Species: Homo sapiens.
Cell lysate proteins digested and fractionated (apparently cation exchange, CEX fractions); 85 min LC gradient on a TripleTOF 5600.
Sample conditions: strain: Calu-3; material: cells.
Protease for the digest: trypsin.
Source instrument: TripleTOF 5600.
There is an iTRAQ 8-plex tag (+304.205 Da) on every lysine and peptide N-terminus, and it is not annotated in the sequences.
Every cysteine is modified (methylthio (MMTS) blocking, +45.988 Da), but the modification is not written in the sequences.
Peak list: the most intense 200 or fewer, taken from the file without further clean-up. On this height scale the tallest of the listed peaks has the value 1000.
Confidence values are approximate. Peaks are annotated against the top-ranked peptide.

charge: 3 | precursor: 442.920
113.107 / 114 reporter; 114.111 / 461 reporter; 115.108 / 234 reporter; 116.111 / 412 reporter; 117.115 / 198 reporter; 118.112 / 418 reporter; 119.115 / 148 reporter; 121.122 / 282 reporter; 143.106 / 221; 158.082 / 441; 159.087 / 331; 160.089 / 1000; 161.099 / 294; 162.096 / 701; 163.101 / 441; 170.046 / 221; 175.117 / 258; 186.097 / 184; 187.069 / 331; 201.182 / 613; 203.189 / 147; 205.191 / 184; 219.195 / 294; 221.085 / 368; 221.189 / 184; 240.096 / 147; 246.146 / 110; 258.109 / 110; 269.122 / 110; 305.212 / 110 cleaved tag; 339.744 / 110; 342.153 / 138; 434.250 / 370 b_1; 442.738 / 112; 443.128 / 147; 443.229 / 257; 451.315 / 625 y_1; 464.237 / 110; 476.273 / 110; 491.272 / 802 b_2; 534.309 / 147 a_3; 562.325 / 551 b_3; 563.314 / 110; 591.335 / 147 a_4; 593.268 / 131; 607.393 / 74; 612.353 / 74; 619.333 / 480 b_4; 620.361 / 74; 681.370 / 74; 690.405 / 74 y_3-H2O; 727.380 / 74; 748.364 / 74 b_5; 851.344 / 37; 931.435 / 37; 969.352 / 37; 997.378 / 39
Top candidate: EGAGEQK - 0.98
PTMs: only the fixed ones
Theoretical neutral mass: 1325.7401 Da
Matched intensity: 40%
Backbone bonds with an ion: 6 of 6
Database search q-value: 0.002
Protein: Interleukin enhancer-binding factor 3 (ILF3, Q12906)
Organism: Homo sapiens
Measured neutral mass: 1325.738 Da
Residues the ladder does not order: none